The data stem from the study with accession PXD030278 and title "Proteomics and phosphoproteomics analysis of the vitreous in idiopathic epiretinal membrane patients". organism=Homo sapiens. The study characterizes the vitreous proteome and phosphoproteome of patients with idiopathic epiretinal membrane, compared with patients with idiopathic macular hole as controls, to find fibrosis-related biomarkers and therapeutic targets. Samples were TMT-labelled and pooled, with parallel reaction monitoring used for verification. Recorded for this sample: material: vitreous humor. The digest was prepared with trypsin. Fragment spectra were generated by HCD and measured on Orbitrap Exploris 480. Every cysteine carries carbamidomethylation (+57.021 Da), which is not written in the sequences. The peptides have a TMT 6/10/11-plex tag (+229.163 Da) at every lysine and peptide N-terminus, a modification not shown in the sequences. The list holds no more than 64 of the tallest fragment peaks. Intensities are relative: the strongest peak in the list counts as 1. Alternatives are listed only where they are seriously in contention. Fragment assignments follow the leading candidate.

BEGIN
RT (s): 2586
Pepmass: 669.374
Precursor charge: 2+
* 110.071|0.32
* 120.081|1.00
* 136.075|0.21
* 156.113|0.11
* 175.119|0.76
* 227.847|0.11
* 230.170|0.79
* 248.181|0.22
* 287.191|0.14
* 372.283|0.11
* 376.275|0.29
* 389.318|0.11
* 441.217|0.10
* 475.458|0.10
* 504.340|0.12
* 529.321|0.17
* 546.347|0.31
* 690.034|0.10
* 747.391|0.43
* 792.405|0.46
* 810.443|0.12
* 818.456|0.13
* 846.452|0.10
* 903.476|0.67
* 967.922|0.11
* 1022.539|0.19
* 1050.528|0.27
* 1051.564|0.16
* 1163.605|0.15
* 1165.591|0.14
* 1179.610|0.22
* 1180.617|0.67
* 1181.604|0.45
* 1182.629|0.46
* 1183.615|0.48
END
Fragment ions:
120.081 → imm F
230.170 → whole tag
175.119 → y1+
903.476 → b6+
792.405 → y6-NH3+
747.391 → b4+
1050.528 → b7+
529.321 → b3+
1051.564 → y8+
287.191 → b1+
818.456 → a5+
372.283 → a2+
846.452 → b5+
Assignment: GLEW(+31.99)VGFIR - 90%
Mods: dioxidation on W4
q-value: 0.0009
Organism: Homo sapiens
Precursor neutral mass: 1336.733 Da
Residues whose order the peaks leave open: L2-E3